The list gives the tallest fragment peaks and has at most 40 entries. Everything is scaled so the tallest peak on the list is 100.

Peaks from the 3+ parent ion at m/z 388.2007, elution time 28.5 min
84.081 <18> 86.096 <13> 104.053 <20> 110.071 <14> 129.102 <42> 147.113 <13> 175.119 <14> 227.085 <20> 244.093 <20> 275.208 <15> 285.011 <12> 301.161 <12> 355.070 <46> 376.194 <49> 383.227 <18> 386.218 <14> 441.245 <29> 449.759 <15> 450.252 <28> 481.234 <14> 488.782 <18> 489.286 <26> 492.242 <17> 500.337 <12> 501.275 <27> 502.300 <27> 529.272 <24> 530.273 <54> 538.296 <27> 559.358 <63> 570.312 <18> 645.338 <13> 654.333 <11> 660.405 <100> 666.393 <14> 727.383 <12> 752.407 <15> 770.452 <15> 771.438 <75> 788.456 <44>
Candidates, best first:
  MDQQTGNLKK	99%
Chemical formula: C47H83N15O17S; Mass error: -0.8 ppm; Protein match: Collagen alpha-1(I) chain (Col1a1, P11087); Protein positions: 1366-1375; Organism: Mus musculus; Cleavage: one end was not made by the enzyme; Order not shown by the fragments: M1-Q3, G6-L8
Ions assigned:
84.081 <18> [immonium K-NH3] 86.096 <13> [immonium L/I] 104.053 <20> [immonium M] 110.071 <14> [unknown] 129.102 <42> [y1-H2O] 147.113 <13> [y1] 175.119 <14> [unknown] 227.085 <20> [unknown] 244.093 <20> [unknown] 275.208 <15> [y2] 285.011 <12> [unknown] 301.161 <12> [unknown] 355.070 <46> [unknown] 376.194 <49> [unknown] 383.227 <18> [unknown] 386.218 <14> [y7-NH3^2+] 441.245 <29> [unknown] 449.759 <15> [y8-H2O^2+] 450.252 <28> [y8-NH3^2+] 481.234 <14> [unknown] 488.782 <18> [unknown] 489.286 <26> [unknown] 492.242 <17> [unknown] 500.337 <12> [unknown] 501.275 <27> [unknown] 502.300 <27> [unknown] 529.272 <24> [unknown] 530.273 <54> [unknown] 538.296 <27> [unknown] 559.358 <63> [y5] 570.312 <18> [unknown] 645.338 <13> [unknown] 654.333 <11> [unknown] 660.405 <100> [y6] 666.393 <14> [unknown] 727.383 <12> [unknown] 752.407 <15> [unknown] 770.452 <15> [y7-H2O] 771.438 <75> [y7-NH3] 788.456 <44> [y7]

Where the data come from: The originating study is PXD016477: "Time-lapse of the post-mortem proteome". organism=Mus musculus. The proteins were cleaved with trypsin. Spectra from Q Exactive.